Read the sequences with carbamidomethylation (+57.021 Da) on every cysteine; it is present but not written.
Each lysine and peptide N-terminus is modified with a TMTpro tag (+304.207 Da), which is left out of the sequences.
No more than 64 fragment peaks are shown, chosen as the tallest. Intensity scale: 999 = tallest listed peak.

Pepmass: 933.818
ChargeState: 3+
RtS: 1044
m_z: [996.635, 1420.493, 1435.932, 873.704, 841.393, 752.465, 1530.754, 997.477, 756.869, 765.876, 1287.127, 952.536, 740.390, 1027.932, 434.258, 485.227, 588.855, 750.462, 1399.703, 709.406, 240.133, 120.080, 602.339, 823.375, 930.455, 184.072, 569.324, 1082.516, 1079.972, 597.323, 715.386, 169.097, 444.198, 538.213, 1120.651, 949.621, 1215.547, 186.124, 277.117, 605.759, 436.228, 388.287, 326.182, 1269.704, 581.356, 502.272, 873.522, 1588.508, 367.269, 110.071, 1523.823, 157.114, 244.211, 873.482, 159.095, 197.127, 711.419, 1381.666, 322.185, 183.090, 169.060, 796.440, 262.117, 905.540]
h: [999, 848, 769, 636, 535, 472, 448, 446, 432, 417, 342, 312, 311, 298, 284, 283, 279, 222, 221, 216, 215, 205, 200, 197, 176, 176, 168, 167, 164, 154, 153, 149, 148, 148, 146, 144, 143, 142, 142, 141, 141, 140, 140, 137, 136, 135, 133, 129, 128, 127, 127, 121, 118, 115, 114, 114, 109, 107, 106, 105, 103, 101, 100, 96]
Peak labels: 752.465: y4+; 1530.754: b10+; 952.536: b5+; 434.258: b1+; 1399.703: b9+; 120.080: imm(F); 569.324: a2+; 597.323: b2+; 1269.704: y9+
Top candidate: EYIIEGFENMPAAFMGMLK
Posterior probability: 0.90
Modified residues: only the fixed ones
Elemental formula: C116[13C]14H201N23[15N]4O34S3
Calculated mass: 2798.4342 Da
Protein: Prostaglandin reductase 1 (PTGR1, Q14914)
Residues: 300-318
Species: Homo sapiens
Neutral mass: 2798.432 Da
Stretches of unproven order: I3-E5, G6-N9, P11-M15, G16-K19

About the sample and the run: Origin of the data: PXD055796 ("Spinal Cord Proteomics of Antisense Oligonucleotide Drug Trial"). Sample source (organism): Homo sapiens. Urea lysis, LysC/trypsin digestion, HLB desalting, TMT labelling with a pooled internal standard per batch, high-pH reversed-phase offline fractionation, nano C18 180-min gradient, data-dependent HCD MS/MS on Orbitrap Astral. The sample: run type: fraction series; material: spinal cord tissue; extract: high-pH reversed-phase peptide fraction; fraction: 24. Digestion of the proteins employed trypsin. For these measurements the instrument was Orbitrap Astral and fragmentation was done by HCD.